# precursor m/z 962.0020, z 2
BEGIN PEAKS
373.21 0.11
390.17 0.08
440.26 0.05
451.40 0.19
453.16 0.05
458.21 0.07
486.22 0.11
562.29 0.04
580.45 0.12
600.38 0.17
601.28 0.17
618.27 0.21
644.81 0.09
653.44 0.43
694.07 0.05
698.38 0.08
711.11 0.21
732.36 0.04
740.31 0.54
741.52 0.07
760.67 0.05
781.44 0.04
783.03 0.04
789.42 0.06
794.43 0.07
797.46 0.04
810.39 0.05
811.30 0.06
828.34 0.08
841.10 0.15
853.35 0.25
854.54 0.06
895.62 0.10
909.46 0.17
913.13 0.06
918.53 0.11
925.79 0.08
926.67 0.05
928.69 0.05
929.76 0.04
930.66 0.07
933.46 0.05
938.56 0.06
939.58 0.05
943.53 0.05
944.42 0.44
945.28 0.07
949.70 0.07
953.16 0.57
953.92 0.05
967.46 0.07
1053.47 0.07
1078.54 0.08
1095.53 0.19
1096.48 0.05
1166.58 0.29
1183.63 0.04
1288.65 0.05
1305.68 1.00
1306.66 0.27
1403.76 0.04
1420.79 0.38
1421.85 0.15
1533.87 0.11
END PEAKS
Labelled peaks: b3-NH3 at 373.21; b3 at 390.17; y1 at 451.40; b4-NH3 at 486.22; y2-H2O at 562.29; y2 at 580.45; b5-H2O at 600.38; b5 at 618.27; y8^2 at 653.44; b6-NH3 at 698.38; y9^2 at 711.11; y3 at 740.31; b7-H2O at 810.39; b7-NH3 at 811.30; b7 at 828.34; y11^2 at 841.10; y4 at 853.35; y4 iso1 at 854.54; b8-H2O at 938.56; prec-H2O^2 at 953.16; y5 at 967.46; b9-NH3 at 1053.47; y6-NH3 at 1078.54; y6 at 1095.53; y6 iso1 at 1096.48; b10-NH3 at 1166.58; b10 at 1183.63; y8-NH3 at 1288.65; y8 at 1305.68; y8 iso1 at 1306.66; y9-NH3 at 1403.76; y9 at 1420.79; y9 iso1 at 1421.85; y10 at 1533.87
First choice: QNFIDPLQNLC[+57.0215]EK[+304.2071]
Reliability: firm, 99%
Runners-up: none
Modifications: carbamidomethylation on C11 and a TMTpro tag on K13 | Formula: C78[13C]7H136N20[15N]2O26S | Mass error: +0.1 ppm | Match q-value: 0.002 | Species: Homo sapiens | Order taken from the database: Q1-N2, P6-L7

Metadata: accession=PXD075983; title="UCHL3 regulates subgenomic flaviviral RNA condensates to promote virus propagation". Species: Homo sapiens. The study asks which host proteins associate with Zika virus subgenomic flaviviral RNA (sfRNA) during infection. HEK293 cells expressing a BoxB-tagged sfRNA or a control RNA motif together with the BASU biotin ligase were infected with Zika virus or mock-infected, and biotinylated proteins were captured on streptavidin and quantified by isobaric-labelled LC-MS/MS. Digestion of the proteins employed trypsin. Spectra were recorded on Q Exactive HF using CID fragmentation. Fragment m/z values are accurate only to about 0.5.